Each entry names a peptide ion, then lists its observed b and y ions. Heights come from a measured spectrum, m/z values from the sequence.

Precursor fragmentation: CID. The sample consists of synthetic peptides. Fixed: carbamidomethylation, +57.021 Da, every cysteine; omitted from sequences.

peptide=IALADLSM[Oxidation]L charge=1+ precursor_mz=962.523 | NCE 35
	[298.213, 2] "b3"
	[366.169, 4] "y3"
	[369.250, 2] "b4"
	[479.253, 5] "y4"
	[484.277, 15] "b5"
	[594.280, 11] "y5"
	[597.361, 34] "b6"
	[665.317, 14] "y6"
	[684.393, 18] "b7"
	[778.401, 31] "y7"
	[831.428, 100] "b8"
	[849.439, 13] "y8"

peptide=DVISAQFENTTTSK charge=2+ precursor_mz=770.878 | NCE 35
	[234.145, 4] "y2"
	[328.187, 17] "b3"
	[335.193, 17] "y3"
	[415.219, 9] "b4"
	[436.240, 16] "y4"
	[486.256, 7] "b5"
	[528.254, 2] "y9^2"
	[537.288, 16] "y5"
	[563.772, 4] "y10^2"
	[607.288, 10] "y11^2"
	[614.314, 19] "b6"
	[651.331, 29] "y6"
	[663.830, 100] "y12^2"
	[713.365, 4] "y13^2"
	[761.383, 57] "b7"
	[780.373, 38] "y7"
	[890.425, 18] "b8"
	[927.442, 77] "y8"
	[1004.468, 9] "b9"
	[1055.500, 71] "y9"
	[1105.516, 18] "b10"
	[1126.537, 32] "y10"
	[1206.564, 10] "b11"
	[1213.570, 77] "y11"
	[1307.611, 8] "b12"
	[1326.654, 4] "y12"
	[1394.643, 3] "b13"

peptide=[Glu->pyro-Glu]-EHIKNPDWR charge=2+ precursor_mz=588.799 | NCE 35
	[249.098, 19] "b2"
	[344.164, 4] "y5^2"
	[361.198, 100] "y2"
	[362.182, 40] "b3"
	[464.754, 1] "y7^2"
	[476.225, 1] "y3"
	[490.277, 12] "b4"
	[573.278, 26] "y4"
	[604.320, 13] "b5"
	[687.321, 26] "y5"
	[815.416, 11] "y6"
	[816.400, 74] "b7"
	[928.500, 4] "y7"
	[1002.479, 1] "b8"